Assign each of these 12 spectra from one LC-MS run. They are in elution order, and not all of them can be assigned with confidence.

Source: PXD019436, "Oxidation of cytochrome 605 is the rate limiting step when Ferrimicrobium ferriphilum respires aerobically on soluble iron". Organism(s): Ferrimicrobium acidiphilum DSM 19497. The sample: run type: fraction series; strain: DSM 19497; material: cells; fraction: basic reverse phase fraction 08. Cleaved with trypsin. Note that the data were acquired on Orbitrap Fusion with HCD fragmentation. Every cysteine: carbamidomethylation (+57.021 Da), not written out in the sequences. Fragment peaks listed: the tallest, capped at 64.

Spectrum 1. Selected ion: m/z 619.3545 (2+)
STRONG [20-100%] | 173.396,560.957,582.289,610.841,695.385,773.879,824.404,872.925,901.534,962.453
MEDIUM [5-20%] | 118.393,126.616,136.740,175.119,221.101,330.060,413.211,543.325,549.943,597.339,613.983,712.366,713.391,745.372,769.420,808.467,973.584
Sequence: RAQLPELPSAR
Probability: 0.90
Next best: none
Theoretical neutral mass: 1236.6939 Da; Mass error: +0.5 ppm; Share of listed intensity explained: 22%; Bond coverage: 4 of 10; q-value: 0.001; From protein: Aspartyl/glutamyl-tRNA(Asn/Gln) amidotransferase subunit B (gatB, A0A0D8FYL8); Organism: Ferrimicrobium acidiphilum
Annotation:
| m/z | ion |
|---|---|
| 175.119 | y1 |
| 543.325 | y5 |
| 769.420 | y7 |
| 695.385 | b6 |
| 808.467 | b7 |
| 413.211 | y4-NH3 |
| 610.841 | precursor-NH3++ |

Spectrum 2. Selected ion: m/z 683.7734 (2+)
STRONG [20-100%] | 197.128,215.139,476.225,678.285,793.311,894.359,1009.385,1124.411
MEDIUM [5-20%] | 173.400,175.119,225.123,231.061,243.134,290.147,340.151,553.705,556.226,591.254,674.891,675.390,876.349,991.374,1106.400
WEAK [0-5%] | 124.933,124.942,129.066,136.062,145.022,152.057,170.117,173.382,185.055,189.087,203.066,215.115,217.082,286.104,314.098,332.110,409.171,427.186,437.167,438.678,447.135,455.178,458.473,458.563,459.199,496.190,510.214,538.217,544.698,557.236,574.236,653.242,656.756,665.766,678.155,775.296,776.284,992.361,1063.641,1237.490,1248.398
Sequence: EIDDTDSDWDR
Probability: 0.99
Next best: none
Theoretical neutral mass: 1365.5321 Da; Mass error: +0.1 ppm; Share of listed intensity explained: 83%; Bond coverage: 10 of 10; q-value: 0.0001; From protein: Chaperonin GroEL (groEL2, A0A0D8FX83); Organism: Ferrimicrobium acidiphilum
Annotation:
| m/z | ion |
|---|---|
| 175.119 | y1 |
| 290.147 | y2 |
| 476.225 | y3 |
| 591.254 | y4 |
| 678.285 | y5 |
| 793.311 | y6 |
| 894.359 | y7 |
| 1009.385 | y8 |
| 1124.411 | y9 |
| 1237.490 | y10 |
| 243.134 | b2 |
| 574.236 | b5 |
| 459.199 | y3-NH3 |
| 775.296 | y6-H2O |
| 876.349 | y7-H2O |
| 438.678 | y7-H2O++ |
| 991.374 | y8-H2O |
| 992.361 | y8-NH3 |
| 496.190 | y8-H2O++ |
| 1106.400 | y9-H2O |
| 553.705 | y9-H2O++ |
| 225.123 | b2-H2O |
| 340.151 | b3-H2O |
| 455.178 | b4-H2O |
| 556.226 | b5-H2O |
| 215.139 | a2 |
| 185.055 | internal DS-H2O |
| 189.087 | internal DT-CO |
| 203.066 | internal DS |
| 217.082 | internal DT |
| 231.061 | internal DD |
| 314.098 | internal DDT-H2O |
| 332.110 | internal DDT |
| 447.135 | internal DDTD |

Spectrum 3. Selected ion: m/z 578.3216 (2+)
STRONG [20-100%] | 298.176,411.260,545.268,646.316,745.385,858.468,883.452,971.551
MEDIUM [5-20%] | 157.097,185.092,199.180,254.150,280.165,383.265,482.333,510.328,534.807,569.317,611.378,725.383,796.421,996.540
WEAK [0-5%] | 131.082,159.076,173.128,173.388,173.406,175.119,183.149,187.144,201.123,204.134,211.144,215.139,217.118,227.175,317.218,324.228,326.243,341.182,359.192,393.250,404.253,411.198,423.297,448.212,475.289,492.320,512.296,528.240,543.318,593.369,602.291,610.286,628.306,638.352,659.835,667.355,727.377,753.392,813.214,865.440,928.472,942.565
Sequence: SPLLVTPGSER
Probability: 0.99
Next best: none
Theoretical neutral mass: 1154.6295 Da; Mass error: -0.8 ppm; Share of listed intensity explained: 79%; Bond coverage: 8 of 10; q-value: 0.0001; From protein: aconitate hydratase (acoA3, A0A0D8FRU2); Organism: Ferrimicrobium acidiphilum
Annotation:
| m/z | ion |
|---|---|
| 175.119 | y1 |
| 448.212 | y4 |
| 545.268 | y5 |
| 646.316 | y6 |
| 745.385 | y7 |
| 858.468 | y8 |
| 971.551 | y9 |
| 534.807 | y10++ |
| 185.092 | b2 |
| 298.176 | b3 |
| 411.260 | b4 |
| 510.328 | b5 |
| 611.378 | b6 |
| 528.240 | y5-NH3 |
| 628.306 | y6-H2O |
| 727.377 | y7-H2O |
| 280.165 | b3-H2O |
| 393.250 | b4-H2O |
| 492.320 | b5-H2O |
| 593.369 | b6-H2O |
| 157.097 | a2 |
| 383.265 | a4 |
| 482.333 | a5 |
| 569.317 | precursor-H2O++ |
| 173.128 | internal VT-CO |
| 183.149 | internal PL-CO |
| 199.180 | internal LL-CO |
| 201.123 | internal VT |
| 211.144 | internal PL |
| 227.175 | internal LL |
| 324.228 | internal PLL |
| 326.243 | internal LLV |
| 423.297 | internal PLLV |

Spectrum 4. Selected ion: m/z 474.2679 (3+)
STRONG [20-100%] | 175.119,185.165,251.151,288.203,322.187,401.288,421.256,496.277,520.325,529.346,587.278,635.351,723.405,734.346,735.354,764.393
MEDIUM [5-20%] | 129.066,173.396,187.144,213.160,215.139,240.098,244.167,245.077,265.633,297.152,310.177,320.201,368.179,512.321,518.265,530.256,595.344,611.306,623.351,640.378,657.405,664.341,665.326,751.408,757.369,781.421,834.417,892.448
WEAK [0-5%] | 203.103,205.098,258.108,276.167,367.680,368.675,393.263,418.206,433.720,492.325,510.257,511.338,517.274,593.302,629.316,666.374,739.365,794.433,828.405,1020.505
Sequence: LHAVVDEQQILR
Probability: 0.99
Next best: none
Theoretical neutral mass: 1419.7834 Da; Mass error: -1.1 ppm; Share of listed intensity explained: 45%; Bond coverage: 10 of 11; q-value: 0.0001; From protein: Glucose-6-phosphate 1-dehydrogenase (zwf2, A0A0D8FTF9); Organism: Ferrimicrobium acidiphilum
Annotation:
| m/z | ion |
|---|---|
| 175.119 | y1 |
| 288.203 | y2 |
| 401.288 | y3 |
| 529.346 | y4 |
| 657.405 | y5 |
| 251.151 | b2 |
| 322.187 | b3 |
| 421.256 | b4 |
| 520.325 | b5 |
| 635.351 | b6 |
| 764.393 | b7 |
| 892.448 | b8 |
| 1020.505 | b9 |
| 511.338 | y4-H2O |
| 512.321 | y4-NH3 |
| 640.378 | y5-NH3 |
| 393.263 | a4 |
| 240.098 | internal EQ-H2O |
| 245.077 | internal DE |
| 258.108 | internal EQ |

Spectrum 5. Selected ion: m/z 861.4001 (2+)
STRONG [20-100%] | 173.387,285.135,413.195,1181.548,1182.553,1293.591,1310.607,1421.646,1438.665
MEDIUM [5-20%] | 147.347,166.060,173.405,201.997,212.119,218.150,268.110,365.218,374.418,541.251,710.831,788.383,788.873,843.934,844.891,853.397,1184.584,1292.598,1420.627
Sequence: FHQQPEEFANEFAK
Probability: 0.90
Next best: none
Theoretical neutral mass: 1720.7845 Da; Mass error: +0.6 ppm; Share of listed intensity explained: 35%; Bond coverage: 5 of 13; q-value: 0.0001; From protein: Catalase-peroxidase (katG, A0A0D8FQQ1); Organism: Ferrimicrobium acidiphilum
Annotation:
| m/z | ion |
|---|---|
| 218.150 | y2 |
| 365.218 | y3 |
| 1181.548 | y10 |
| 285.135 | b2 |
| 413.195 | b3 |
| 541.251 | b4 |
| 1420.627 | y12-NH3 |

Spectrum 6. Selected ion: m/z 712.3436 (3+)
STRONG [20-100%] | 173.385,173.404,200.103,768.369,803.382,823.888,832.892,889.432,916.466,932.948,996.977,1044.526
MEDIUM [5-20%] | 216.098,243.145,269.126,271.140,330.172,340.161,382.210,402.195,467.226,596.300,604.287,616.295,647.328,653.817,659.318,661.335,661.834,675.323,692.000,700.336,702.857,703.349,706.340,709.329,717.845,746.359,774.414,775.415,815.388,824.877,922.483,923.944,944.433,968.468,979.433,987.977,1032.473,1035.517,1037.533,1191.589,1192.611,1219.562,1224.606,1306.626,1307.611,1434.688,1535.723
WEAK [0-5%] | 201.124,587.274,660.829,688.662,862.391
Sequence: AAGASLETQDFQLGAAHYER
Probability: 0.99
Next best: none
Theoretical neutral mass: 2134.0079 Da; Mass error: +0.5 ppm; Share of listed intensity explained: 76%; Bond coverage: 17 of 19; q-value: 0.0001; From protein: 3-isopropylmalate dehydrogenase (leuB, A0A0D8FWL2); Organism: Ferrimicrobium acidiphilum
Annotation:
| m/z | ion |
|---|---|
| 467.226 | y3 |
| 604.287 | y4 |
| 675.323 | y5 |
| 746.359 | y6 |
| 803.382 | y7 |
| 402.195 | y7++ |
| 916.466 | y8 |
| 1044.526 | y9 |
| 1191.589 | y10 |
| 596.300 | y10++ |
| 1306.626 | y11 |
| 653.817 | y11++ |
| 1434.688 | y12 |
| 717.845 | y12++ |
| 1535.723 | y13 |
| 768.369 | y13++ |
| 832.892 | y14++ |
| 889.432 | y15++ |
| 932.948 | y16++ |
| 968.468 | y17++ |
| 996.977 | y18++ |
| 688.662 | y19+++ |
| 200.103 | b3 |
| 271.140 | b4 |
| 944.433 | b10 |
| 1219.562 | b12 |
| 709.329 | y12-NH3++ |
| 823.888 | y14-H2O++ |
| 923.944 | y16-H2O++ |
| 987.977 | y18-H2O++ |
| 340.161 | b5-H2O |
| 243.145 | a4 |
| 706.340 | precursor-H2O+++ |
| 201.124 | internal SL |
| 216.098 | internal GAS |

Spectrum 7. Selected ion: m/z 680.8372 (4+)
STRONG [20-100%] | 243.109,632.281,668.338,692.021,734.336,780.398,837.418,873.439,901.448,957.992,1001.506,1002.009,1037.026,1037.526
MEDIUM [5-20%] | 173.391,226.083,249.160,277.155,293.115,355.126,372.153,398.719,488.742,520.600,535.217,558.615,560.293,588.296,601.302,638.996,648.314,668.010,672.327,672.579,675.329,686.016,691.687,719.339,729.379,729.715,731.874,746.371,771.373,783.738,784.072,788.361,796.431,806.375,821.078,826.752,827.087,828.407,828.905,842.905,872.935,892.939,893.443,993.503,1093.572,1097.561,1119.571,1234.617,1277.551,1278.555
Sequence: NQEYLASLGANPIDHSVDHQEALAK
Probability: 0.99
Next best: none
Theoretical neutral mass: 2719.3202 Da; Mass error: -0.2 ppm; Share of listed intensity explained: 76%; Bond coverage: 15 of 24; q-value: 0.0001; From protein: Zinc-type alcohol dehydrogenase-like protein (FEAC_15920, A0A0D8FTQ5); Organism: Ferrimicrobium acidiphilum
Annotation:
| m/z | ion |
|---|---|
| 796.431 | y7 |
| 398.719 | y7++ |
| 1097.561 | y10 |
| 1234.617 | y11 |
| 675.329 | y12++ |
| 731.874 | y13++ |
| 780.398 | y14++ |
| 520.600 | y14+++ |
| 837.418 | y15++ |
| 558.615 | y15+++ |
| 872.935 | y16++ |
| 901.448 | y17++ |
| 601.302 | y17+++ |
| 957.992 | y18++ |
| 638.996 | y18+++ |
| 1001.506 | y19++ |
| 668.010 | y19+++ |
| 1037.026 | y20++ |
| 691.687 | y20+++ |
| 1093.572 | y21++ |
| 729.379 | y21+++ |
| 783.738 | y22+++ |
| 826.752 | y23+++ |
| 243.109 | b2 |
| 372.153 | b3 |
| 535.217 | b4 |
| 719.339 | b6 |
| 806.375 | b7 |
| 893.443 | y8-H2O |
| 993.503 | y9-NH3 |
| 828.407 | y15-H2O++ |
| 828.905 | y15-NH3++ |
| 892.939 | y17-NH3++ |
| 226.083 | b2-NH3 |
| 355.126 | b3-NH3 |
| 788.361 | b7-H2O |
| 249.160 | internal YL-CO |
| 277.155 | internal YL |
| 293.115 | internal EY |
| 692.021 | y20+++ M+1 |
| 729.715 | y21+++ M+1 |
| 784.072 | y22+++ M+1 |
| 827.087 | y23+++ M+1 |
| 873.439 | y16++ M+1 |
| 1002.009 | y19++ M+1 |
| 1037.526 | y20++ M+1 |

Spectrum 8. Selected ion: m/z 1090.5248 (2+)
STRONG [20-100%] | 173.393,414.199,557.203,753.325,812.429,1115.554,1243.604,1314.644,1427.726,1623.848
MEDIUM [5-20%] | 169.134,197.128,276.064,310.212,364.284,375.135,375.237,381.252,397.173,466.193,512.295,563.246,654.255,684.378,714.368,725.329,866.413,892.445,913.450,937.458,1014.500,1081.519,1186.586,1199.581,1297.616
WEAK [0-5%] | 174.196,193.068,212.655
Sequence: [-17.0265]-QAVDCPVLAGATTNDTAHSLR
Probability: 0.99
Next best: none
Theoretical neutral mass: 2179.0328 Da; Mass error: +1.0 ppm; Share of listed intensity explained: 86%; Bond coverage: 13 of 20; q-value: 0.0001; From protein: 4-hydroxy-tetrahydrodipicolinate synthase (dapA1, A0A0D8FWS0); Organism: Ferrimicrobium acidiphilum
Annotation:
| m/z | ion |
|---|---|
| 375.237 | y3 |
| 512.295 | y4 |
| 684.378 | y6 |
| 913.450 | y8 |
| 1014.500 | y9 |
| 1115.554 | y10 |
| 1186.586 | y11 |
| 1243.604 | y12 |
| 1314.644 | y13 |
| 1427.726 | y14 |
| 714.368 | y14++ |
| 1623.848 | y16 |
| 812.429 | y16++ |
| 892.445 | y17++ |
| 397.173 | b4 |
| 557.203 | b5 |
| 654.255 | b6 |
| 753.325 | b7 |
| 866.413 | b8 |
| 937.458 | b9 |
| 1297.616 | y13-NH3 |
| 725.329 | a7 |
| 1081.519 | precursor-H2O++ |
| 169.134 | internal PV-CO |
| 197.128 | internal PV |
| 276.064 | internal DC |
| 310.212 | internal PVL |
| 375.135 | internal VDC |
| 381.252 | internal PVLA |

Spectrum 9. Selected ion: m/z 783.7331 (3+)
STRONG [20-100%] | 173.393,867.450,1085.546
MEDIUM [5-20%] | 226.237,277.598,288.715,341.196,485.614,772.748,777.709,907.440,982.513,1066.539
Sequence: SNALLDKVEDPTQAIDLSYEK
Probability: 0.60
Next best: something else (prob. 0.40)
Annotation:
| m/z | ion |
|---|---|
| 867.450 | y7 |
| 1066.539 | y9 |
| 982.513 | y17++ |
| 1085.546 | b10 |

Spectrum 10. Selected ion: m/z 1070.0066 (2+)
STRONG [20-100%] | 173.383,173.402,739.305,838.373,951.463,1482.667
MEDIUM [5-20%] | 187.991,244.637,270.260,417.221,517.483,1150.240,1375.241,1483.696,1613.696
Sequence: GLINQMSSDELLVQM[+15.9949]DSSR
Probability: 0.90
Next best: none
Theoretical neutral mass: 2137.9984 Da; Mass error: +0.1 ppm; Share of listed intensity explained: 39%; Bond coverage: 5 of 18; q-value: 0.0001; From protein: Tyrosine--tRNA ligase (tyrS1, A0A0D8FRA5); Organism: Ferrimicrobium acidiphilum
Annotation:
| m/z | ion |
|---|---|
| 739.305 | y6 |
| 838.373 | y7 |
| 951.463 | y8 |
| 1482.667 | y13 |
| 1613.696 | y14 |

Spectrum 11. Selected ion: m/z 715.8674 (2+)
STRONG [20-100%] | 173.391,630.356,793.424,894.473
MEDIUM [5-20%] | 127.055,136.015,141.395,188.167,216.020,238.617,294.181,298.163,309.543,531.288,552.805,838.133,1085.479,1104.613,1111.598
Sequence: [-17.0265]-QQSPLTYVEQVR
Probability: 0.90
Next best: none
Theoretical neutral mass: 1429.7201 Da; Mass error: +0.1 ppm; Share of listed intensity explained: 38%; Bond coverage: 5 of 11; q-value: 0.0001; From protein: Prolyl tripeptidyl peptidase (ptpA3, A0A0D8FQ80); Organism: Ferrimicrobium acidiphilum
Annotation:
| m/z | ion |
|---|---|
| 531.288 | y4 |
| 630.356 | y5 |
| 793.424 | y6 |
| 894.473 | y7 |
| 1104.613 | y9 |
| 552.805 | y9++ |

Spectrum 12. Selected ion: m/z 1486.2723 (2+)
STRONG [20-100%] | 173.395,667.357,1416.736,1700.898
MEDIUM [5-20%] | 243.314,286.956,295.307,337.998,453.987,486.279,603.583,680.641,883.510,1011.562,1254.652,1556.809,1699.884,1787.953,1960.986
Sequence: GAPLFGLGAVQSSSPSVPFYQLTPTFFR
Probability: 0.60
Next best: something else (prob. 0.40)
Annotation:
| m/z | ion |
|---|---|
| 667.357 | y5 |
| 1416.736 | y11 |
| 1699.884 | y14 |
| 1960.986 | y17 |
| 486.279 | b5 |
| 883.510 | b10 |
| 1011.562 | b11 |
| 1254.652 | b14-H2O |
| 1700.898 | y14 M+1 |